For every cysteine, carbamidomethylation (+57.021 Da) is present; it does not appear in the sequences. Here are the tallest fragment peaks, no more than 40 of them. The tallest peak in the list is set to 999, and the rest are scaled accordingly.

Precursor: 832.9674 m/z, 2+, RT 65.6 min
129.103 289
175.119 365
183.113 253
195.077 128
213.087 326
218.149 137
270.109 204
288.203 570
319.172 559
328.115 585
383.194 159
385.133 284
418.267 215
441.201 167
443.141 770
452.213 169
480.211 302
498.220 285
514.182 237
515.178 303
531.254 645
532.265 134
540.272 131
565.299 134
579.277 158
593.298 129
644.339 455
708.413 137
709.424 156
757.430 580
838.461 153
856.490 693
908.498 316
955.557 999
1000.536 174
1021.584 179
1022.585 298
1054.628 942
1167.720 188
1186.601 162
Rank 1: LGPDDIVVVLLPDSGR (99%)
Modified residues: none
Molecular formula: C74H125N19O24
Theoretical neutral mass: 1663.9145 Da
Mass error: +3.5 ppm
Explained intensity: 59%
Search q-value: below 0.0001
Fragment ions: 175.12 y1 +R | 319.17 y3 +SG | 531.25 y5 +PD | 644.34 y6 +L | 757.43 y7 +L | 856.49 y8 +V | 955.56 y9 +V | 1054.63 y10 +V | 1167.72 y11 +I | 383.19 b4 | 498.22 b5 +D | 1021.58 b10 | 480.21 b5-H2O | 593.30 b6-H2O | 213.09 int. PD | 270.11 int. GPD | 328.12 int. PDD | 441.20 int. PDDI

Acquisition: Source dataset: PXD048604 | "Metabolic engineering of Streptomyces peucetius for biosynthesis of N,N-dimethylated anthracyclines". The sample was obtained from Streptomyces peucetius subsp. caesius. Enzymatic digestion was performed using trypsin. Setup: Q Exactive HF, HCD.